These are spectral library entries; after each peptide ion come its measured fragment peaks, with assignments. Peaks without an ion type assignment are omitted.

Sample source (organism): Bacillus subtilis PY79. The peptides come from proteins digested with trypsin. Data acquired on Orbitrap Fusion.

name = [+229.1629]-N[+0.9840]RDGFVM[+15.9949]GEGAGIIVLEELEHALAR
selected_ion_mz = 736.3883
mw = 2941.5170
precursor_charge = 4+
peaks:
110.072/5 (imm H)
175.119/6 (y1)
345.198/11 (b1)
430.279/10 (y4)
567.338/25 (y5)
616.328/20 (b3)
696.381/16 (y6)
809.466/17 (y7)
920.497/6 (y8-H2O)
938.508/21 (y8)
1049.538/7 (y9-H2O)
1066.524/4 (b7)
1067.550/32 (y9)
1180.635/30 (y10)
1188.587/5 (b9-CH4SO)
1245.610/6 (b10-CH4SO)
1252.596/6 (b9)
1279.703/14 (y11)
1309.609/15 (b10)
1316.651/9 (b11-CH4SO)
1352.652/4 (a11)
1373.668/54 (b12-CH4SO)
1380.647/13 (b11)
1409.673/7 (a12)
1437.667/100 (b12)
1486.746/35 (b13-CH4SO)
1522.753/36 (a13)
1550.753/78 (b13)
1599.839/21 (b14-CH4SO)
1635.842/5 (a14)
1663.837/41 (b14)
1698.908/9 (b15-CH4SO)
1762.906/15 (b15)
Reliability: 0.99

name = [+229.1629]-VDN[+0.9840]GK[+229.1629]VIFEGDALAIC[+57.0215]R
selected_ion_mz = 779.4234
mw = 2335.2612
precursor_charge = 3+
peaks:
120.081/10 (imm F)
175.119/14 (y1)
230.171/100 (tag ion)
301.245/11 (a1)
444.267/17 (b2)
536.824/10 (b6²⁺)
559.294/39 (b3)
703.394/38 (y6)
852.968/11 (b12²⁺)
875.442/9 (y8)
889.496/30 (y14²⁺)
1151.555/14 (y10)
1264.643/9 (y11)
1633.890/46 (b11)
Reliability: 0.99